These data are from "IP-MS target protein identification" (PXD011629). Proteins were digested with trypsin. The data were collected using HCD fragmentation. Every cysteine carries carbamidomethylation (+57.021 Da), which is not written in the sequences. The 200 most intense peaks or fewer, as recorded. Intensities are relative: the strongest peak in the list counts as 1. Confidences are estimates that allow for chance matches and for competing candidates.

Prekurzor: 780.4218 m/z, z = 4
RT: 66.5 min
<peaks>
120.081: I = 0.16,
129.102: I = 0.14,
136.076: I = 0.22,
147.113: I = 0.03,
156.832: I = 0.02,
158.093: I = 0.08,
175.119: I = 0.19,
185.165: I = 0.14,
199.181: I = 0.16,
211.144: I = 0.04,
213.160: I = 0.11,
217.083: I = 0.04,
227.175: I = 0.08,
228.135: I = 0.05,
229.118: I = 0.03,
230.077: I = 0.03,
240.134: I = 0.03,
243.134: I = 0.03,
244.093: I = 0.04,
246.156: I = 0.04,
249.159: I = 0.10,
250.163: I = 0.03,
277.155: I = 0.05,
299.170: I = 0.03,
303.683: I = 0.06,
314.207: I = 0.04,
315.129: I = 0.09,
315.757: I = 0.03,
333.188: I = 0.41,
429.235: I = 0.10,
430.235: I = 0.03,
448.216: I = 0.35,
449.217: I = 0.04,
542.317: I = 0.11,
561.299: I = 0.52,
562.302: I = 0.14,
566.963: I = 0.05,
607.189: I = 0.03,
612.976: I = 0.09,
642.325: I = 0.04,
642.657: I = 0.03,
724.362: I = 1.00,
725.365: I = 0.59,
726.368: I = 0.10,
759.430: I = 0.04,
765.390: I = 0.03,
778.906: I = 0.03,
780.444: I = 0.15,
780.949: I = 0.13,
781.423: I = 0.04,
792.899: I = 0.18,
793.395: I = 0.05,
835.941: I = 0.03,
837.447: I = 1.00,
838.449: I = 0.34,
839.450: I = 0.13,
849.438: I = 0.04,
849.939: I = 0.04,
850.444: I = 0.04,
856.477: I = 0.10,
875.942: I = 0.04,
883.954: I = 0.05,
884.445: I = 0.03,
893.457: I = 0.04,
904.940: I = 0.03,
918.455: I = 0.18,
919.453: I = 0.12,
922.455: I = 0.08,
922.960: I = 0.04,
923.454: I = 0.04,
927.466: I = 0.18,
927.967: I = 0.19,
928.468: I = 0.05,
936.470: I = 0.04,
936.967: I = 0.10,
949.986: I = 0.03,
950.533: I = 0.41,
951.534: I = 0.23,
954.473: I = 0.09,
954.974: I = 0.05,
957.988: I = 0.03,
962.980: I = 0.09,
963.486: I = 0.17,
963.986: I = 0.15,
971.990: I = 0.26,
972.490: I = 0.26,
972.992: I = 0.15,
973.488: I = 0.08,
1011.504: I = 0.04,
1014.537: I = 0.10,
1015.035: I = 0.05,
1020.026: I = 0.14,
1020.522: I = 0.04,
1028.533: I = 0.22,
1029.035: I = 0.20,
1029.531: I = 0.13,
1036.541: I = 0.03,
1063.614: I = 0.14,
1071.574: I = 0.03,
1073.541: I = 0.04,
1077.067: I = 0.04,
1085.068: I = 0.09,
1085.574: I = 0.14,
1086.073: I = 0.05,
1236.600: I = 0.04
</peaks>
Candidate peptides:
1. VLTDIKADKDQANDGLSSALLILYLDSAR (firm, 99%)
PTMs: none; Intensity explained: 80%; Bond coverage: 18 of 28; Protein match: Extended synaptotagmin-2 (ESYT2, A0FGR8); Organism: Homo sapiens; Precursor neutral mass: 3117.658 Da; Residues whose order the peaks leave open: V1-L2, K6-D8, K9-G15
Fragment annotation:
m/z 136.076: imm. Y
m/z 158.093: y1-NH3+
m/z 175.119: y1+
m/z 185.165: a2+
m/z 199.181: internal LL-CO
m/z 213.160: b2+
m/z 217.083: internal TD
m/z 227.175: internal LL
m/z 229.118: internal DI
m/z 230.077: internal ND
m/z 244.093: internal DQ
m/z 246.156: y2+
m/z 249.159: internal LY-CO
m/z 250.163: internal LY-CO 13C
m/z 277.155: internal LY
m/z 314.207: b3+
m/z 315.129: internal DQA
m/z 333.188: y3+
m/z 429.235: b4+
m/z 430.235: b4+ 13C
m/z 448.216: y4+
m/z 449.217: y4+ 13C
m/z 542.317: b5+
m/z 561.299: y5+
m/z 562.302: y5+ 13C
m/z 724.362: y6+
m/z 725.365: y6+ 13C
m/z 726.368: y6+ 13C2
m/z 759.430: y14-NH3++
m/z 792.899: b15++
m/z 793.395: b15++ 13C
m/z 837.447: y7+
m/z 838.449: y7+ 13C
m/z 839.450: y7+ 13C2
m/z 849.438: b16++
m/z 849.939: b16++ 13C
m/z 850.444: b16++ 13C2
m/z 856.477: b8+
m/z 883.954: b17-H2O++
m/z 884.445: b17-NH3++
m/z 927.466: b18-H2O++
m/z 927.967: b18-H2O++ 13C
m/z 928.468: b18-H2O++ 13C2
m/z 936.470: b18++
m/z 950.533: y8+
m/z 951.534: y8+ 13C
m/z 962.980: b19-H2O++
m/z 963.486: b19-H2O++ 13C
m/z 963.986: b19-H2O++ 13C2
m/z 971.990: b19++
m/z 972.490: b19++ 13C
m/z 972.992: b19++ 13C2
m/z 973.488: b19++ 13C3
m/z 1020.026: b20-NH3++
m/z 1020.522: b20-NH3++ 13C
m/z 1028.533: b20++
m/z 1029.035: b20++ 13C
m/z 1029.531: b20++ 13C2
m/z 1063.614: y9+
m/z 1085.068: b21++
m/z 1085.574: b21++ 13C
m/z 1086.073: b21++ 13C2